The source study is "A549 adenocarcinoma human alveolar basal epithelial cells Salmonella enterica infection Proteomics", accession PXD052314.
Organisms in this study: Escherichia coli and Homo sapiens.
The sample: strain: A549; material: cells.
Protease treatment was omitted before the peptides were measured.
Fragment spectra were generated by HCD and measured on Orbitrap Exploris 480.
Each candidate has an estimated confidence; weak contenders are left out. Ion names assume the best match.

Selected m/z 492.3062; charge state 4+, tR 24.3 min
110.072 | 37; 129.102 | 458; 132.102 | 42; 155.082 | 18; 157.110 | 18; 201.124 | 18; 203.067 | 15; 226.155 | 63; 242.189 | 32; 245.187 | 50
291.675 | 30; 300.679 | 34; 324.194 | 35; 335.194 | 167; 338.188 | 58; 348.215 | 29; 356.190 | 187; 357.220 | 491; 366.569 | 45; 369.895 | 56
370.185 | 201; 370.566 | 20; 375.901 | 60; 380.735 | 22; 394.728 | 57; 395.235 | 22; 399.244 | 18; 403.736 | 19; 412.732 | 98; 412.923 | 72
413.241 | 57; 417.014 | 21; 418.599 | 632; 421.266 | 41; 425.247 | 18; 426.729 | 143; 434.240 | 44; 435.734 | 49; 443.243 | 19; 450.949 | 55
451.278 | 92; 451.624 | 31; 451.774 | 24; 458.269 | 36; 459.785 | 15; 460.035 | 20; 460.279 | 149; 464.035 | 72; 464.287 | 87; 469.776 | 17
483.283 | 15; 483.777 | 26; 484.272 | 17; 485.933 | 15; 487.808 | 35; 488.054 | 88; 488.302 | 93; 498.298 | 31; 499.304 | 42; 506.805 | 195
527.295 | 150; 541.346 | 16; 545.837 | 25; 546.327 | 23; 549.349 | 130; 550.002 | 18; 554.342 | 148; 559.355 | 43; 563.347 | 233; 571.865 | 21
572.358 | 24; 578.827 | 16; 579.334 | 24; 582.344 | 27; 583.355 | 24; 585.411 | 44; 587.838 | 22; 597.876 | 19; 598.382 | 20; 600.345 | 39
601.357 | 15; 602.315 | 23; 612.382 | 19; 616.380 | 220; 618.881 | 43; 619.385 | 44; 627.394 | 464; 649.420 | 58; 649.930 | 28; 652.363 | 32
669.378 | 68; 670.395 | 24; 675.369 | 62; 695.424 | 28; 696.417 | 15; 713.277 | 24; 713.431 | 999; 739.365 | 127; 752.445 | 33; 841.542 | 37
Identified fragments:
132.10	y1+ +L
559.36	y5+
616.38	y6+ +G
713.43	y7+ +P
357.22	y7++
421.27	y8++ +K
649.42	y12++
157.11	b2++ +RR
669.38	b5+ +QLD
335.19	b5++
399.24	b6++ +K
506.81	b8++ +SK
563.35	b9++ +L
375.90	b9+++
627.39	b10++ +K
418.60	b10+++
450.95	b11+++ +P
541.35	y5-H2O+
695.42	y7-H2O+
348.22	y7-H2O++
434.24	b7-NH3++
618.88	b10-NH3++
487.81	p-H2O++++
488.05	p-NH3++++
155.08	PG internal
226.16	KP internal
242.19	KL internal
488.30	p-NH3++++ iso1
619.39	b10-NH3++ iso1
Best candidate: RRQLDKSKLKPGTRVAL, 0.99
Chemical formula: C85H156N30O23; Share of listed intensity explained: 54%; Cleavages seen: 9 of 16; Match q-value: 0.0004; Neutral mass: 1965.196 Da